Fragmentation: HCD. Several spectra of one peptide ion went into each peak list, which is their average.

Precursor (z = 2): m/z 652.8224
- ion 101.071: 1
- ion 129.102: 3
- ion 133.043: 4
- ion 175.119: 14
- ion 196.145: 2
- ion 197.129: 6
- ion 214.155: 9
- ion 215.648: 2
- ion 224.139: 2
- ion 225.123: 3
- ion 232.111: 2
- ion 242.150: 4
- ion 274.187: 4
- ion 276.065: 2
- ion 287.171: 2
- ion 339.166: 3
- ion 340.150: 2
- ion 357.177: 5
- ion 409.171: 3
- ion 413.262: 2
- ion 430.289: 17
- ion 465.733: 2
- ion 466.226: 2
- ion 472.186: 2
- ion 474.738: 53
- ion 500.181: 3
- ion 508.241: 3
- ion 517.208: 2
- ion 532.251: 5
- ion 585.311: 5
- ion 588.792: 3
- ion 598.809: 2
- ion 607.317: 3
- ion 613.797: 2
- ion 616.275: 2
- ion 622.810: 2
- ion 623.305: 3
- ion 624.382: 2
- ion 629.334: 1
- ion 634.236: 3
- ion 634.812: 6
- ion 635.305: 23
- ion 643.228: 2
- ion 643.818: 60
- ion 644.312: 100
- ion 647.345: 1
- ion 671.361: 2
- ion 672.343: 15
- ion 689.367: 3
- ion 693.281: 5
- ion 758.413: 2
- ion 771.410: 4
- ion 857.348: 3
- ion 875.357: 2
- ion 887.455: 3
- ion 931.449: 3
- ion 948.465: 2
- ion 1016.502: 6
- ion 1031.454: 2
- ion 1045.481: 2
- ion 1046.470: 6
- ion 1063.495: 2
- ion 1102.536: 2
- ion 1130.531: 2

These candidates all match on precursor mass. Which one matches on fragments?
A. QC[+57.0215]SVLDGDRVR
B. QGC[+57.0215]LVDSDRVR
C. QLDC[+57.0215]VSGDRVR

C, sequence QLDC[+57.0215]VSGDRVR. Count the b and y ions that match: 7 for A, 7 for B and 16 for C.

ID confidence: 0.99
Labelled peaks: {"101.071": "a1", "133.043": "immonium C(cam)", "175.119": "y1", "214.155": "a2", "224.139": "b2-H2O", "225.123": "b2-NH3", "242.150": "b2", "274.187": "y2", "276.065": "int. DC[+57.0215]", "339.166": "b3-H2O", "340.150": "b3-NH3", "357.177": "b3", "413.262": "y3-NH3", "430.289": "y3", "465.733": "y8-H2O 2+", "466.226": "y8-NH3 2+", "474.738": "y8 2+", "500.181": "b4-NH3", "517.208": "b4", "532.251": "y9 2+", "585.311": "y5-NH3", "588.792": "y10 2+", "616.275": "b5", "643.818": "prec-H2O 2+", "644.312": "prec-NH3 2+", "671.361": "y6-H2O", "672.343": "y6-NH3", "689.367": "y6", "771.410": "y7-NH3", "857.348": "b8-H2O", "875.357": "b8", "931.449": "y8-NH3", "948.465": "y8", "1031.454": "b9", "1045.481": "y9-H2O", "1046.470": "y9-NH3", "1063.495": "y9", "1102.536": "a10", "1130.531": "b10"}